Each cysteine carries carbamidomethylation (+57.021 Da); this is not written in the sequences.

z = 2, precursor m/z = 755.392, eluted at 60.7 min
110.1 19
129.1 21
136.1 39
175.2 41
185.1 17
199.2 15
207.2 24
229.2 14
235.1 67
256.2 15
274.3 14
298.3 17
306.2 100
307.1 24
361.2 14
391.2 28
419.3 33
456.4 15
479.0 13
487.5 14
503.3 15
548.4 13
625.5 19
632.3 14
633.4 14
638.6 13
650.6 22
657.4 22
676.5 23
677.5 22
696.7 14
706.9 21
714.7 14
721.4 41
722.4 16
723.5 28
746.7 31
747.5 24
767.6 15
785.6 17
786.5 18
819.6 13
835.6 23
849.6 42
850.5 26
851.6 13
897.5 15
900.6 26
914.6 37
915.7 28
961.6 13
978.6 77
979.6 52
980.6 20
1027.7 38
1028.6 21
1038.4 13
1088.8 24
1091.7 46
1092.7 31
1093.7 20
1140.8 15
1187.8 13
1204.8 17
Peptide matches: {"YAALLEQAM(ox)QTVR": "firm"}
Modified residues: oxidation on M9; Formula: C65H108N18O21S; Intensity explained: 47%; Bond coverage: 9 of 12; Taxon: Toxoplasma gondii; Measured neutral mass: 1508.769 Da
Assigned peaks:
- y1 +R, 175.2
- y2 +V, 274.3
- y4 +QT, 503.3
- y6 +AM(ox), 721.4
- y7 +Q, 849.6
- y8 +E, 978.6
- y9 +L, 1091.7
- y10 +L, 1204.8
- y11++ +A, 638.6
- b2 +YA, 235.1
- b3 +A, 306.2
- b4 +L, 419.3
- y2-H2O, 256.2
- y5-H2O, 632.3
- a2, 207.2
- a4, 391.2
- p-H2O++, 746.7
- y6 isotope, 722.4
- y7 isotope, 850.5
- y8 isotope, 979.6
- y9 isotope, 1092.7

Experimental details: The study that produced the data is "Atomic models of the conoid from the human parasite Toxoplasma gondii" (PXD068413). Sample organism: Toxoplasma gondii. Proteins were proteolysed with trypsin. MS used: Orbitrap Eclipse. MS2 resolution: low (0.5 m/z tolerance).